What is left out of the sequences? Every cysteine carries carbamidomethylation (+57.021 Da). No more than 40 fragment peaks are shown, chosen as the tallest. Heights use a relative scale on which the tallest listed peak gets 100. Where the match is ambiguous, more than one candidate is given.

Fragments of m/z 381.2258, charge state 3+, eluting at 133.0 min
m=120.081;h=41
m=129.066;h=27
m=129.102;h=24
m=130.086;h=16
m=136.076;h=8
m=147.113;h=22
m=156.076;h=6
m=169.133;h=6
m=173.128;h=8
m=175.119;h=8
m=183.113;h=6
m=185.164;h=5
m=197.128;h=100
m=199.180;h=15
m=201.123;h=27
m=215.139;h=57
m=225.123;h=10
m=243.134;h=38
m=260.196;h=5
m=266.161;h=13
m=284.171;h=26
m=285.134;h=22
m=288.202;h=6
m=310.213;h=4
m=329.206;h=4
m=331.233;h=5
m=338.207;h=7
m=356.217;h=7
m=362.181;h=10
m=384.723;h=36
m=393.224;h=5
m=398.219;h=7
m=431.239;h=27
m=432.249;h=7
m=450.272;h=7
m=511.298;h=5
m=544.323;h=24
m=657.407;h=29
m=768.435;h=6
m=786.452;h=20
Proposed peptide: EIIELLFHK (prob. 0.99)
Modifications: none
Elemental formula: C55H88N12O14
Cleavages seen: 7 of 8
Protein: Guanine nucleotide exchange factor VAV2 (VAV2, P52735)
Protein positions: 448-456
Species: Homo sapiens
Stretches of unproven order: E1-I2
Fragment annotation: 147.113: y1 | 284.171: y2 | 431.239: y3 | 544.323: y4 | 657.407: y5 | 329.206: y5²⁺ | 786.452: y6 | 450.272: y7²⁺ | 243.134: b2 | 356.217: b3 | 129.102: y1-H2O | 130.086: y1-NH3 | 266.161: y2-H2O | 768.435: y6-H2O | 384.723: y6-H2O²⁺ | 225.123: b2-H2O | 338.207: b3-H2O | 215.139: a2 | 285.134: internal FH | 398.219: internal LFH | 511.298: internal LLFH | 120.081: immonium F

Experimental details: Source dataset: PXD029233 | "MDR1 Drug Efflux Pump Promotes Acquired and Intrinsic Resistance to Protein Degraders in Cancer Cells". Sample species: Homo sapiens. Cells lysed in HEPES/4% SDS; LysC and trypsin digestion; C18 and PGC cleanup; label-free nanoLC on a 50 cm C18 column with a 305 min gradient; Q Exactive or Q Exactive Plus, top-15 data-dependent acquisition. The proteins underwent trypsin digestion. Fragmentation by HCD.